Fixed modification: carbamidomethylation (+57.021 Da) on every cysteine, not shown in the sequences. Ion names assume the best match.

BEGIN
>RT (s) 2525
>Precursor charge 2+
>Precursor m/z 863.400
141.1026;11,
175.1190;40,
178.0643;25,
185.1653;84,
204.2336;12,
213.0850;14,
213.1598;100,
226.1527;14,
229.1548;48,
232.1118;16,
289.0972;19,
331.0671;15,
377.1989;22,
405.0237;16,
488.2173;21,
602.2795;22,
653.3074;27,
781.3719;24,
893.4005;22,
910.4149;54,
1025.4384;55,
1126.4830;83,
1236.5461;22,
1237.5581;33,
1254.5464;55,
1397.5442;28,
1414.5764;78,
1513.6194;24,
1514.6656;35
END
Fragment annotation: y(1) = 175.1190, a(2) = 185.1653, b(2) = 213.1598, internal CQ = 289.0972, y(3) = 377.1989, y(5) = 653.3074, y(6) = 781.3719, y(7) = 910.4149, y(8) = 1025.4384, y(9) = 1126.4830, y(10)-H2O = 1236.5461, y(10)-H2O isotope = 1237.5581, y(10) = 1254.5464, y(11)-NH3 = 1397.5442, y(11) = 1414.5764, y(12) = 1513.6194
Suggested sequence: VLVCQTDEQFEMAR
Confidence: 99%
Theoretical neutral mass: 1724.7862 Da | Neutral mass: 1724.785 Da | Order not shown by the fragments: V1-L2, F10-E11, M12-A13

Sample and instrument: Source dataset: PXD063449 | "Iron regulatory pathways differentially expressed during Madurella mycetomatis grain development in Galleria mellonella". Biological source: Madurella mycetomatis. Experimental condition: strain: MM55; material: mycelia; treatment: iron limitation; time: 7 days; medium: iron-deplete yeast nitrogen base with glucose and glutamine, pH 6.5; extract: SDS lysate, FASP tryptic digest. Proteins were proteolysed with trypsin. Mass spectrometer Q Exactive, fragmentation HCD.